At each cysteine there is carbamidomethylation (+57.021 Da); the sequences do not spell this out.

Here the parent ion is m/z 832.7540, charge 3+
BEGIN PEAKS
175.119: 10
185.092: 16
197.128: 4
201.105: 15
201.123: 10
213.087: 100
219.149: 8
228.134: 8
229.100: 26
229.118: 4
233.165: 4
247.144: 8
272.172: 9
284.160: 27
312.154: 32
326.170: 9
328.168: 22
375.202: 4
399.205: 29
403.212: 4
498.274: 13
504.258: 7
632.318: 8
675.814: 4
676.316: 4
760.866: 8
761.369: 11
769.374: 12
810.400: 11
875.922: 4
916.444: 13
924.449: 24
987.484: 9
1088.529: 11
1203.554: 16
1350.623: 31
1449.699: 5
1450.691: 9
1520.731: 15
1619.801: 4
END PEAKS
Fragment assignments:
mz,ion
175.119,y1 +R
272.172,y2 +P
403.212,y3 +M
504.258,y4 +T
632.318,y5 +Q
769.374,y6 +H
916.444,y7 +F
987.484,y8 +A
1088.529,y9 +T
1203.554,y10 +D
1350.623,y11 +F
675.814,y11(2+)
1449.699,y12 +V
1520.731,y13 +A
760.866,y13(2+)
1619.801,y14 +V
810.400,y14(2+)
875.922,y15(2+) +M
924.449,y16(2+) +P
197.128,a2
312.154,internal-PDV
326.170,internal-LPD
328.168,internal-VPM
399.205,internal-PMVA
498.274,internal-PMVAV
676.316,y11(2+) 13C
761.369,y13(2+) 13C
Assignment: [-17.0265]-QILPDVPMVAVFDTAFHQTMPR (99%)
Modified residues: cyclisation to pyroglutamate on the N-terminus
Elemental formula: C114H174N28O31S2
Theoretical neutral mass: 2495.2341 Da
Precursor mass error: +2.4 ppm
Matched intensity: 58%
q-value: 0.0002
Taxon: Acetivibrio thermocellus
Order not fixed by the main ion series: Q1-V6

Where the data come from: Recorded for this sample: organism: SEM1b microbial consortium (Ruminiclostridium thermocellum, Coprothermobacter proteolyticus, Methanothermobacter thermautotrophicus and others); material: cells from culture; medium: spruce cellulose medium; time: 18 h. Enzyme used for proteolysis: trypsin. The mass spectrometer used was Q Exactive, with HCD as the fragmentation method.